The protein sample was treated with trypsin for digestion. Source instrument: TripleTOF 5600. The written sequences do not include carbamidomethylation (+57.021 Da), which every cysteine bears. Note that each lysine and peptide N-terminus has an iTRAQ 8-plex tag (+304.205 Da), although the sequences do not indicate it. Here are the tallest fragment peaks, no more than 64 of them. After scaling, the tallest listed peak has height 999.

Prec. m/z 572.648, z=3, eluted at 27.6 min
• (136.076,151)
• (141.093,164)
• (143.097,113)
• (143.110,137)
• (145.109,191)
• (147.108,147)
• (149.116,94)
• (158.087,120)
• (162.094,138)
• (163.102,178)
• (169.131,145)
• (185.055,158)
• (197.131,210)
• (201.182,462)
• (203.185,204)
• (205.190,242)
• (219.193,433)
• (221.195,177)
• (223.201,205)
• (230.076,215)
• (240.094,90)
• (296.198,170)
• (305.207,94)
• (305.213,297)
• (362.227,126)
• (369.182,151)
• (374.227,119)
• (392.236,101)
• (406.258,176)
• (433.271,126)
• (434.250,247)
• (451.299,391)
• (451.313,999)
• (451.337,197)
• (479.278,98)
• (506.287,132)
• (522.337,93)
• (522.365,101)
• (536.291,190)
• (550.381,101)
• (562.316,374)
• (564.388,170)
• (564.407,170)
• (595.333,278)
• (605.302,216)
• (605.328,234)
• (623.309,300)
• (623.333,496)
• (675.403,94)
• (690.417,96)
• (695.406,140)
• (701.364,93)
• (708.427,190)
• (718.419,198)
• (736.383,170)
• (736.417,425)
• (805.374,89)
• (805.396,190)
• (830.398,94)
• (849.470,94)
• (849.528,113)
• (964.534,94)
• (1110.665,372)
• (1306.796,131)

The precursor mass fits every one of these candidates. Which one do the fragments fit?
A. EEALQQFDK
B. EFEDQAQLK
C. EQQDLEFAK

Answer: C

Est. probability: 99%
Explained peaks: {"whole tag": 305.213, "a1+": 406.258, "b1+": 434.250, "y1+": 451.313, "y2+": 522.365, "b2+": 562.316, "b4+": 805.396}